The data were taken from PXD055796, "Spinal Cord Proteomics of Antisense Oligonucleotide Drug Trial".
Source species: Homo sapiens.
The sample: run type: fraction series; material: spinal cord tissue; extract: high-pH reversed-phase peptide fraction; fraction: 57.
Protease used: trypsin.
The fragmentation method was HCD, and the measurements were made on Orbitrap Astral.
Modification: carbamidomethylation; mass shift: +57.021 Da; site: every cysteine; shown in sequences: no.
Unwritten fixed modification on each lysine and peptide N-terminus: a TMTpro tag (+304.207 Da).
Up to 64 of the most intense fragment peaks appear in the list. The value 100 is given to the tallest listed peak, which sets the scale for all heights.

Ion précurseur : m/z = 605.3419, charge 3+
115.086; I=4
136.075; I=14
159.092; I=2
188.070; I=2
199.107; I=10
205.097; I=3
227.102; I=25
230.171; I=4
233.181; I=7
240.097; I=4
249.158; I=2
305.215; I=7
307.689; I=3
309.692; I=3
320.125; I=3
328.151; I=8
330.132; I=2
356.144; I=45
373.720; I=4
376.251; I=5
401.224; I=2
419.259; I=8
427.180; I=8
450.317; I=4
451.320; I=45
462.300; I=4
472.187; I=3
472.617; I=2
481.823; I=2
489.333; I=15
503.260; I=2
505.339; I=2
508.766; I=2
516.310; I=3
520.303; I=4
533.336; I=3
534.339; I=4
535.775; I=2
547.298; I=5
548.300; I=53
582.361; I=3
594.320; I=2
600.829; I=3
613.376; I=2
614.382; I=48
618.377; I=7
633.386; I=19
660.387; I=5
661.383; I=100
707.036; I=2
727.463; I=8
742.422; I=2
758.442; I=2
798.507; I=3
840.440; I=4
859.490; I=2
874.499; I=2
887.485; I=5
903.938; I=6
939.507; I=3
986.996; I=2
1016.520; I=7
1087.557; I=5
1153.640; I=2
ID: NEIPEEALYK - 0.99
Molecular formula: C70[13C]14H134N14[15N]4O25
Backbone bonds with an ion: 9 of 9
Source protein: Plasma membrane calcium-transporting ATPase 1 (ATP2B1, P20020)
Position in protein: 565-574
Taxon: Homo sapiens
Stretches of unproven order: none
Annotated peaks: 136.075 [Imm-Y]; 199.107 [int(PE-CO)]; 227.102 [int(PE)]; 305.215 [whole tag]; 330.132 [int(EEA)]; 356.144 [int(PEE)]; 419.259 [b1]; 427.180 [int(PEEA)]; 451.320 [y1]; 520.303 [a2]; 548.300 [b2]; 614.382 [y2]; 633.386 [a3]; 661.383 [b3]; 727.463 [y3]; 758.442 [b4]; 798.507 [y4]; 859.490 [a5]; 887.485 [b5]; 1016.520 [b6]; 1087.557 [b7]; 1153.640 [y7]
Likely co-fragmented peptide: ALEQQVEEMK, charge 3, m/z 605.00; its peaks: 489.333 [b2]; 582.361 [y2]; 618.377 [b3]; 840.440 [y4]; 874.499 [b5]; 939.507 [y5]